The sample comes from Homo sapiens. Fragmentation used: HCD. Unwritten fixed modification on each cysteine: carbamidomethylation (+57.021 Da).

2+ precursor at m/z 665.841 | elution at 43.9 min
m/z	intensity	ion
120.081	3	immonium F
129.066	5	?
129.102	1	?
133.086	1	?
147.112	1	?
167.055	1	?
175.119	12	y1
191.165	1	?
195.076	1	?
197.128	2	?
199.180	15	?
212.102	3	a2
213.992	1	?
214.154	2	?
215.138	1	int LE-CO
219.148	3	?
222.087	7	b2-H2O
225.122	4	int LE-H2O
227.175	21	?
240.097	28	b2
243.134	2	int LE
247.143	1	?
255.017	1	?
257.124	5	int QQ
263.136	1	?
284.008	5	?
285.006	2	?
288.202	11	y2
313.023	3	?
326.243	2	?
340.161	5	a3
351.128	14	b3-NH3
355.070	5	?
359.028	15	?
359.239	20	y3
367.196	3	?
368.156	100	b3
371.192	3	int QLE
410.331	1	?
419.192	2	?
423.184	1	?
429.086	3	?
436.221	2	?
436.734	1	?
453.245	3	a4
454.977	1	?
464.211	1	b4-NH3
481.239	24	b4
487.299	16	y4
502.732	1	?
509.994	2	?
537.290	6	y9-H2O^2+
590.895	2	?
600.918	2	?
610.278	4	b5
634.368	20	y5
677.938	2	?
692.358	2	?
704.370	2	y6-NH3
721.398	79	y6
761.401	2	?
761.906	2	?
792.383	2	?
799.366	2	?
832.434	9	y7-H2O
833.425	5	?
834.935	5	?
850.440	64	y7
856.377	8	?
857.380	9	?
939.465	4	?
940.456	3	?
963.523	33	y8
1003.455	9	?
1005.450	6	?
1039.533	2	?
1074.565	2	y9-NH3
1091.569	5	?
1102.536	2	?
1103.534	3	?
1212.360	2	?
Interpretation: [-17.0265]-QQQLESFQALR (firm, 99%)
Chemical formula: C58H91N17O19
Calculated mass: 1329.6677 Da
Backbone bonds with an ion: 9 of 10
Protein's organism: Homo sapiens
Measured neutral mass: 1329.667 Da
Order not fixed by the main ion series: Q1-Q2